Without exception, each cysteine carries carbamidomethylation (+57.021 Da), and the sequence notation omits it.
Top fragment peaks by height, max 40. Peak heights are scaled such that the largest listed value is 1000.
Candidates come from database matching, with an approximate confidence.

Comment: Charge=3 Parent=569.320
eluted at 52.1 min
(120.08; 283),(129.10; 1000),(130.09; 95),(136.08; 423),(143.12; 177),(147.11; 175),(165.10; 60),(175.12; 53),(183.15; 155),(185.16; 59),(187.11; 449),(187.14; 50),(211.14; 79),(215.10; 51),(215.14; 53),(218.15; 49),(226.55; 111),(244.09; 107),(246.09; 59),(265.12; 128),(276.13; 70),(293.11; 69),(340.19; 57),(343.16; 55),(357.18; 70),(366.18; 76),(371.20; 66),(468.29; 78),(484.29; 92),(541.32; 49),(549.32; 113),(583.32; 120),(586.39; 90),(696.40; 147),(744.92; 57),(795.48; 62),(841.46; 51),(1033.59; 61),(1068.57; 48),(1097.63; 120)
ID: GIKPIEN(deam)GTVIDHIAK
Estimated probability: 85%
Mods: deamidation on N7 | Monoisotopic mass: 1704.9410 Da | Cleavages seen: 7 of 15 | Measured neutral mass: 1704.938 Da | Residues the ladder does not order: G1-E6, N7-T9, H13-I14
Annotated peaks: y1-H2O = 129.10, y1-NH3 = 130.09, a2 = 143.12, y1 = 147.11, y2 = 218.15, y6-NH3^2+ = 340.19, internal IDH = 366.18, y4 = 468.29, y5 = 583.32, y6 = 696.40, y7 = 795.48, y10 = 1068.57

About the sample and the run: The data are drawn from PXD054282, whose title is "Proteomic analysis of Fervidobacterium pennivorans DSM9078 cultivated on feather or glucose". Organism of origin: Fervidobacterium pennivorans DSM 9078. Peptides were produced with trypsin as the protease. Measured on Orbitrap Exploris 480.